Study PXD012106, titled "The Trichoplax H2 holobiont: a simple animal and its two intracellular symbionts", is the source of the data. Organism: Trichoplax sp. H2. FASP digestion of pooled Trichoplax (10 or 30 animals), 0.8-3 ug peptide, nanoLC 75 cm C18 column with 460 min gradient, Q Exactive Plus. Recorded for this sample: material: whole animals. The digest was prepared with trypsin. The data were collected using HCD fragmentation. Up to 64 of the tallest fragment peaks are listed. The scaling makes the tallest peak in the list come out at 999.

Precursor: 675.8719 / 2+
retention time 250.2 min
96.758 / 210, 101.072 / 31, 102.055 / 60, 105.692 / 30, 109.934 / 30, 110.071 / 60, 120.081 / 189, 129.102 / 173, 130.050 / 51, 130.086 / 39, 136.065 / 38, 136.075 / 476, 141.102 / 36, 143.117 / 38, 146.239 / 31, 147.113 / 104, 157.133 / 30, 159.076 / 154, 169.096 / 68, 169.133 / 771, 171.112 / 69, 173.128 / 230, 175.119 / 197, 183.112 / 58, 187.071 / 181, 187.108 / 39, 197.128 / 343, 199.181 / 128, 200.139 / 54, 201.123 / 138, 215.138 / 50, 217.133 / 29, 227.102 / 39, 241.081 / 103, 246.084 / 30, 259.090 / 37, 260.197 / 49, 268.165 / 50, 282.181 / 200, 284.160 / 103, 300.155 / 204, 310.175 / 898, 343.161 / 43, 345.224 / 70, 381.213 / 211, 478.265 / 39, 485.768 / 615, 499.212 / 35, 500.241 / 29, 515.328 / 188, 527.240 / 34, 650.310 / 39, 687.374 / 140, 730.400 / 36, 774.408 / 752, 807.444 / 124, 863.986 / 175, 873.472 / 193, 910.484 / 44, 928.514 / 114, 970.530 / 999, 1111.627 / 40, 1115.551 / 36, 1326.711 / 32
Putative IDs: {"(pyro)-QVVAPVSGDAVGIR": "99%"}
Mods: cyclisation to pyroglutamate on the N-terminus
Molecular formula: C59H99N17O19
Calculated mass: 1349.7303 Da
Observed mass: 1349.729 Da
Residues the ladder does not order: Q1-V3, G8-D9, A10-V11, G12-I13
Peak annotations:
| m/z | ion |
|---|---|
| 970.530 | y10 |
| 310.175 | b3 |
| 169.133 | internal PV-28 |
| 774.408 | y8 |
| 485.768 | y10^2+ |
| 197.128 | internal PV |
| 381.213 | b4 |
| 282.181 | a3 |
| 175.119 | y1 |
| 873.472 | y9 |
| 515.328 | y5 |
| 187.071 | internal DA |
| 159.076 | internal DA-28 |
| 687.374 | y7 |
| 284.160 | internal PVS |
| 345.224 | y3 |
| 171.112 | internal VA |
| 169.096 | internal AP |
| 183.112 | a2 |
| 268.165 | internal VAP |
| 343.161 | internal GDAV |
| 187.108 | internal VS |
| 478.265 | b5 |
| 143.117 | internal VA-28 |
| 141.102 | internal AP-28 |
| 101.072 | immonium Q |